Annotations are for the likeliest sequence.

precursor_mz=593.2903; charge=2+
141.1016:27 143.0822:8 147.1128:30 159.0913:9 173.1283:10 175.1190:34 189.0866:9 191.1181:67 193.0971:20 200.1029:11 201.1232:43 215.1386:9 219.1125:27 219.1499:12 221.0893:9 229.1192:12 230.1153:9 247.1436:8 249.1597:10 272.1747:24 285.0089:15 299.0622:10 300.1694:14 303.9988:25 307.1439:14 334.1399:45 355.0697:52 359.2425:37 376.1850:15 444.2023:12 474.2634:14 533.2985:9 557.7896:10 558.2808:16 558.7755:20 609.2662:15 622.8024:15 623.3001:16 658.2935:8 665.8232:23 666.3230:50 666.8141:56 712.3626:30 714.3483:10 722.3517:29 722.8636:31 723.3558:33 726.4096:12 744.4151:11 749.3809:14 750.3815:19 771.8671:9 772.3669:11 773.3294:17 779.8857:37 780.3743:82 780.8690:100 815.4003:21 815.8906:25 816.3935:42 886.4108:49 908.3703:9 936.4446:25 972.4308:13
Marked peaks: {"y1+ +K": 147.1128, "y2+ +C(cam)": 307.1439, "y3+ +H": 444.2023, "y5+ +DV": 658.2935, "y6+ +D": 773.3294, "y7+ +L": 886.4108, "b2+ +IW": 300.1694, "a2+": 272.1747, "W immonium": 159.0913}
Peptide matches:
* IWLDDVHC(cam)K | 0.90
Modified residues: carbamidomethylation on C8; Molecular formula: C53H80N14O15S; Theoretical neutral mass: 1184.5648 Da; Matched intensity: 12%; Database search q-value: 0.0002

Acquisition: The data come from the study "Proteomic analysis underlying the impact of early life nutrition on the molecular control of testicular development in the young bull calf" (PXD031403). Source organism: Bos taurus. The sample: material: testes parenchyma. Enzyme: trypsin. Acquisition details: instrument Q Exactive, fragmentation HCD.